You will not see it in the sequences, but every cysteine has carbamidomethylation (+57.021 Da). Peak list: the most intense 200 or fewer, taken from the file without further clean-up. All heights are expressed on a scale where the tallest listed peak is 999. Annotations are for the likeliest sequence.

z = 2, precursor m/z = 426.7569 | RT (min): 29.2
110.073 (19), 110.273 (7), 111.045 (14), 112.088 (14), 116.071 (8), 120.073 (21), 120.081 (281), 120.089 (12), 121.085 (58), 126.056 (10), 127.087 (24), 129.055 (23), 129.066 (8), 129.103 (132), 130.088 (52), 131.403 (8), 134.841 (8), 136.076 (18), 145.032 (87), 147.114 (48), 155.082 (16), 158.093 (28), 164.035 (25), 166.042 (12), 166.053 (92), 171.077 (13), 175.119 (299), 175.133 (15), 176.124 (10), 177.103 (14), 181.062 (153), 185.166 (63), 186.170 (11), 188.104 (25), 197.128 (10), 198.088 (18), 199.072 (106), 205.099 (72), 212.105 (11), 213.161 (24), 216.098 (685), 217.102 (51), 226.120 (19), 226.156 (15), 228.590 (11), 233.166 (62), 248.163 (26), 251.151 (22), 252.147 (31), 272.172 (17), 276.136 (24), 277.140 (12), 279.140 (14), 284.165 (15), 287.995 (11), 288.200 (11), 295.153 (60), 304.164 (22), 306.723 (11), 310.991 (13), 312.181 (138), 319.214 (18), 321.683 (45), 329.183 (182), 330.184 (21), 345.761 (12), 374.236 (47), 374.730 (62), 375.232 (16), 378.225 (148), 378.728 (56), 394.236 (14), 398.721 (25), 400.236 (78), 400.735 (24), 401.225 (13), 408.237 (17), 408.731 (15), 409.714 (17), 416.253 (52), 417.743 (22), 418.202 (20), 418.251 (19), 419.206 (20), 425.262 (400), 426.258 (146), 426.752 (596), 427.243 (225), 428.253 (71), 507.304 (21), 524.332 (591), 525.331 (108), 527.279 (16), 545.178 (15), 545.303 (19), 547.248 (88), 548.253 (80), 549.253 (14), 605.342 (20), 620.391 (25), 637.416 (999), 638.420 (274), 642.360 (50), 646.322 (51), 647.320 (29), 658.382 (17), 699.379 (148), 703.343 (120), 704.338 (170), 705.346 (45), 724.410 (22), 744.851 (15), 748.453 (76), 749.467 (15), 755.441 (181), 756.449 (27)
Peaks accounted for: 110.073 immonium H, 112.088 immonium R-17, 158.093 y1-17, 175.119 y1, 176.124 y1 13C, 185.166 int LV-28, 186.170 int LV-28 13C, 188.104 a2, 198.088 b2-18, 199.072 b2-17, 213.161 int LV, 216.098 b2, 217.102 b2 13C, 251.151 int IH, 295.153 y2-17, 312.181 y2, 319.214 y5(2+), 329.183 b3, 330.184 b3 13C, 374.730 y6-17(2+), 375.232 y6-17(2+) 13C, 408.237 y3-17, 507.304 y4-17, 524.332 y4, 525.331 y4 13C, 620.391 y5-17, 637.416 y5, 638.420 y5 13C, 748.453 y6-17
Rank 1: SQLVIHR
Confidence: 80%
Neutral mass: 851.499 Da

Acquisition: Species: Homo sapiens. The digest was prepared with trypsin. The fragments were produced by HCD.